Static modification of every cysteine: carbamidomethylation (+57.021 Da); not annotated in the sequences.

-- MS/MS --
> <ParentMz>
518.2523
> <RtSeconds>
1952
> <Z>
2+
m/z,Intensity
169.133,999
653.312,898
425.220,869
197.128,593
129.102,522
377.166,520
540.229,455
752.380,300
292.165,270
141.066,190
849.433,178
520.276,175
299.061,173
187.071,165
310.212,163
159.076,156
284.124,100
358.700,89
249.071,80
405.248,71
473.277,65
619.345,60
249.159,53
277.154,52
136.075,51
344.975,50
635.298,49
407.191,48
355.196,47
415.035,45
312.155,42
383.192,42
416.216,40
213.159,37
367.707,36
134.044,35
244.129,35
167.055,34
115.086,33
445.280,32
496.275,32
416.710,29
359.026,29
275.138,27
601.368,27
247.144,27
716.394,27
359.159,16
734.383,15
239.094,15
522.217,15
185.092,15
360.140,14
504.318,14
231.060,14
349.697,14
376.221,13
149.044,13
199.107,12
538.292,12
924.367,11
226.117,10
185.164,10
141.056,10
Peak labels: 134.044 (y1 +D); 249.071 (y2 +D); 377.166 (y3 +K); 540.229 (y4 +Y); 653.312 (y5 +L); 752.380 (y6 +V); 849.433 (y7 +P); 425.220 (y7²⁺); 187.071 (b2 +AD); 284.124 (b3 +P); 383.192 (b4 +V); 496.275 (b5 +L); 231.060 (y2-H2O); 359.159 (y3-H2O); 360.140 (y3-NH3); 522.217 (y4-H2O); 635.298 (y5-H2O); 416.216 (y7-H2O²⁺); 416.710 (y7-NH3²⁺); 159.076 (a2); 355.196 (a4); 169.133 (int. PV-CO); 185.164 (int. VL-CO); 197.128 (int. PV); 213.159 (int. VL); 244.129 (int. KD); 249.159 (int. LY-CO); 277.154 (int. LY); 292.165 (int. YK); 310.212 (int. PVL); 312.155 (int. DPV); 376.221 (int. VLY); 405.248 (int. LYK); 407.191 (int. YKD); 473.277 (int. PVLY); 504.318 (int. VLYK); 520.276 (int. LYKD); 601.368 (int. PVLYK); 716.394 (int. PVLYKD); 136.075 (immonium Y)
Proposed peptide: ADPVLYKDD (0.99)
Calculated mass: 1034.4920 Da
Species: Homo sapiens
Precursor neutral mass: 1034.490 Da

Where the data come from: The sample comes from Homo sapiens. How were the ions fragmented? By HCD.